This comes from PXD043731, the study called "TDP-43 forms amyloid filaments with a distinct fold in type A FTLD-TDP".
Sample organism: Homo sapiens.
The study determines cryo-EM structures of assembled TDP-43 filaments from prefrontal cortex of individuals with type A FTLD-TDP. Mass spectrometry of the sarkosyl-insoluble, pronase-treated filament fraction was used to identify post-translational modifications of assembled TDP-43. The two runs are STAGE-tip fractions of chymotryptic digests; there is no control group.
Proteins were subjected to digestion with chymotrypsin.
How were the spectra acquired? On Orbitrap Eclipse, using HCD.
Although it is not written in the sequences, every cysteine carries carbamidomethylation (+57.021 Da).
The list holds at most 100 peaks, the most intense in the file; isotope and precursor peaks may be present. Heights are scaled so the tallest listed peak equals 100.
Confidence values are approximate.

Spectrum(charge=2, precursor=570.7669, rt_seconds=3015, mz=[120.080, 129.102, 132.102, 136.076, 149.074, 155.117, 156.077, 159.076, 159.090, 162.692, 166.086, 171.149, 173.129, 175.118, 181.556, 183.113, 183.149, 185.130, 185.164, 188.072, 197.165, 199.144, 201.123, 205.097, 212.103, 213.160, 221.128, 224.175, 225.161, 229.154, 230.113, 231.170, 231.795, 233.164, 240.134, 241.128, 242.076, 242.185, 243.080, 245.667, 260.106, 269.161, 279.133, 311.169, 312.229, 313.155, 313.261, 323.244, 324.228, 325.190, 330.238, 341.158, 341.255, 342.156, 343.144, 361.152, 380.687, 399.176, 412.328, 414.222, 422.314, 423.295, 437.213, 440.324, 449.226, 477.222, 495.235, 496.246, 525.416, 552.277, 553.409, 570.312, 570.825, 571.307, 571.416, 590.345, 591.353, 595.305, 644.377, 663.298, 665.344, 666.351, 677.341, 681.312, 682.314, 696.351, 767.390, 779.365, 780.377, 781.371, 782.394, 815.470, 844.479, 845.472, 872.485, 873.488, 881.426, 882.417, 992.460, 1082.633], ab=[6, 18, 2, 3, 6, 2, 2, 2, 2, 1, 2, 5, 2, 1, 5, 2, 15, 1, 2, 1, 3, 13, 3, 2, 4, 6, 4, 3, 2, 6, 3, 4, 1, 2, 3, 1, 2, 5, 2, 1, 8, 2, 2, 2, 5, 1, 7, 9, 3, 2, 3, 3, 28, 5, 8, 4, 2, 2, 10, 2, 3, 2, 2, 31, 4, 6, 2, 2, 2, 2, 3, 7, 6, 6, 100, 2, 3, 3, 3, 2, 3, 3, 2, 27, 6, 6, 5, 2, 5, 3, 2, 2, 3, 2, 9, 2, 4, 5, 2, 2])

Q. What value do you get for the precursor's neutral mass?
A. The calculation (m/z − 1.00728) × 2 returns 1139.519 Da.

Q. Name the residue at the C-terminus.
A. It is tryptophan (W).

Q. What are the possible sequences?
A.
1. MQTVPNAGHW (prob. 99%)

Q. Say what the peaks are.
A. 205.10 y1+, 342.16 y2+, 399.18 y3+, 681.31 y6+, 341.16 y6++, 780.38 y7+, 881.43 y8+, 260.11 b2+, 361.15 b3+, 992.46 y9-NH3+, 243.08 b2-NH3+, 343.14 b3-H2O+, 159.09 imm(W), 682.31 y6+ isotope

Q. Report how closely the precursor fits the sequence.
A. Compared with the calculated m/z (570.7664), the error amounts to +0.9 ppm.

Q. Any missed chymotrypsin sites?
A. Zero missed sites.

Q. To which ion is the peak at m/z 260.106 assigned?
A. The peak at m/z 260.106 is b2+: the first 2 residues (MQ), charge 1+.